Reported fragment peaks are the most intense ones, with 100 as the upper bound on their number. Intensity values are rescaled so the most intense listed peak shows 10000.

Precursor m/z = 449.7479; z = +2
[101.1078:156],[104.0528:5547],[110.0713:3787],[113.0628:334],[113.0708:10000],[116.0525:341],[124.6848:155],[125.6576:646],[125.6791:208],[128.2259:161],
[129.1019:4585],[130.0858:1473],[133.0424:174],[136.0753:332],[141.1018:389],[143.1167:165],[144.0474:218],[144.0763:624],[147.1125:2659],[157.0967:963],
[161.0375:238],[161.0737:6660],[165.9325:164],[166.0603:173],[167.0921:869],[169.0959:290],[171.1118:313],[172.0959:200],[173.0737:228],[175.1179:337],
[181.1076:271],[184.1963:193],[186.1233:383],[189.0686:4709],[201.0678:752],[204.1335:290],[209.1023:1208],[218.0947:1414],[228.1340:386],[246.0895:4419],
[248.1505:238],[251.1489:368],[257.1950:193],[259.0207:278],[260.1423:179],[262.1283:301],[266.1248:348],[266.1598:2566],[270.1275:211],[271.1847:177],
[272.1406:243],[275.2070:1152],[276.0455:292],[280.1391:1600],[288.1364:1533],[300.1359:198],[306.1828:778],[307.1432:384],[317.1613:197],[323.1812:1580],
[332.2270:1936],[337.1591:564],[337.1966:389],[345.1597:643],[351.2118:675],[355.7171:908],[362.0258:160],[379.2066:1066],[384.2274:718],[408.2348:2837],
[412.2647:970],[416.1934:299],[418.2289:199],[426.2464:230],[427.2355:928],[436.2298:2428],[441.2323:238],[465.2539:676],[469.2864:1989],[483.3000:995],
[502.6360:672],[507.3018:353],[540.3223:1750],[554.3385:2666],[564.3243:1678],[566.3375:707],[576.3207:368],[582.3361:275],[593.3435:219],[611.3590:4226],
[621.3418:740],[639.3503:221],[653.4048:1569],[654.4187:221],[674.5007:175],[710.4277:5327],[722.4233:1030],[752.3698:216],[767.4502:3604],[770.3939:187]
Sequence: MGVAAH[Carbamidomethyl]KK [0.70]
Measured neutral mass: 897.481 Da
Annotated peaks: 101.1078 K immonium; 104.0528 M immonium; 110.0713 H immonium; 129.1019 y1-H2O; 130.0858 y1-NH3; 143.1167 int VA-CO; 147.1125 y1; 157.0967 int GV; 161.0737 a2; 171.1118 int VA; 189.0686 b2; 228.1340 int GVA; 257.1950 y2-H2O; 260.1423 a3; 266.1248 int AH[Carbamidomethyl]; 270.1275 b3-H2O; 275.2070 y2; 288.1364 b3; 306.1828 y5 2+; 323.1812 int H[Carbamidomethyl]K; 337.1591 int AAH[Carbamidomethyl]; 355.7171 y6 2+; 384.2274 y7 2+; 436.2298 int VAAH[Carbamidomethyl]; 441.2323 precursor-NH3 2+; 465.2539 int AAH[Carbamidomethyl]K; 469.2864 y3; 540.3223 y4; 611.3590 y5; 710.4277 y6; 767.4502 y7

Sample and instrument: Organisms in this study: Mycobacterium tuberculosis and Homo sapiens. Proteomic survey of sputum and blood plasma from people with active tuberculosis, latent tuberculosis and healthy individuals, aiming to find biomarkers that distinguish infection outcomes. Conditions of this sample: extract: FASP tryptic digest. The protease here was trypsin. Note that the data were acquired on Q Exactive with HCD fragmentation.